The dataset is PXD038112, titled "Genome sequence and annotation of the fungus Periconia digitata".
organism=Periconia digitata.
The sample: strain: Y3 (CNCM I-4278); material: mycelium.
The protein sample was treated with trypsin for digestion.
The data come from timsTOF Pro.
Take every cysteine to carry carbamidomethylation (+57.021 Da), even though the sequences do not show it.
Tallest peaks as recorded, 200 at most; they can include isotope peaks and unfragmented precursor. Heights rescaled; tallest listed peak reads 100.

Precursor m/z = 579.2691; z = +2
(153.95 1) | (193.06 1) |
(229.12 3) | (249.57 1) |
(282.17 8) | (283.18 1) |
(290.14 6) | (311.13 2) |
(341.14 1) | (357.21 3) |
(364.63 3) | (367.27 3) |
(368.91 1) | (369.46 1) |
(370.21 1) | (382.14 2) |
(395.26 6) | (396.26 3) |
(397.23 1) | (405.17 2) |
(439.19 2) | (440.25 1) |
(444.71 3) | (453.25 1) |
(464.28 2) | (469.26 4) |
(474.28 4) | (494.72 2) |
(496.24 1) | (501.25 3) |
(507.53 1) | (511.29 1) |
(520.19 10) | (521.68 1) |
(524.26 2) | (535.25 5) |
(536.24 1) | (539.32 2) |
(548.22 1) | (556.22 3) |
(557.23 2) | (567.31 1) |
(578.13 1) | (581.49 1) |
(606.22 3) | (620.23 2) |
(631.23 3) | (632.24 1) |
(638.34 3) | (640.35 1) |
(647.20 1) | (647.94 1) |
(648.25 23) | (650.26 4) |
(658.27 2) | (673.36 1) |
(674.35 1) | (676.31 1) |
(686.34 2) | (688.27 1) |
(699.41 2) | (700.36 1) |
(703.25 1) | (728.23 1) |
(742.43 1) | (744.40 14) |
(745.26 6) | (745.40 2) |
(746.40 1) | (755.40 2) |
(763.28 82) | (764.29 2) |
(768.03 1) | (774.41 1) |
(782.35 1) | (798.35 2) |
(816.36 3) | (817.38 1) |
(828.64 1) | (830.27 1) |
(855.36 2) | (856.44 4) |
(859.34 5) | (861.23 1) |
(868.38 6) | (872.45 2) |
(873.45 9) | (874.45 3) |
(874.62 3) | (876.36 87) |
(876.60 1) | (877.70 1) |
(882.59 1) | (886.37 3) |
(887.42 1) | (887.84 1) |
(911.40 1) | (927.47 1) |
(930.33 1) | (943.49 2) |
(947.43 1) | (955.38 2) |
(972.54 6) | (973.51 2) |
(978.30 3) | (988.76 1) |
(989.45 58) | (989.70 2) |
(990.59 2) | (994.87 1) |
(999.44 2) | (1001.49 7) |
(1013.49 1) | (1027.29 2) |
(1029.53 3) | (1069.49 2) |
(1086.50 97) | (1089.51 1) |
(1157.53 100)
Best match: APLLDQDDDR - high
Mods: none
Elemental formula: C47H76N14O20
Calculated mass: 1156.5360 Da
Matched intensity: 74%
Cleavages seen: 8 of 9
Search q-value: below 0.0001
Assignments:
229.12: int LD
282.17: b3
283.18: b3 M+1
290.14: y2
367.27: a4
382.14: y6++
395.26: b4
405.17: y3
520.19: y4
535.25: y9-NH3++
567.31: int PLLDQ
631.23: y5-NH3
632.24: y5-NH3 M+1
638.34: b6
648.25: y5
745.26: y6-H2O
763.28: y6
859.34: y7-NH3
868.38: b8
876.36: y7
989.45: y8
1069.49: y9-NH3
1086.50: y9
1157.53: prec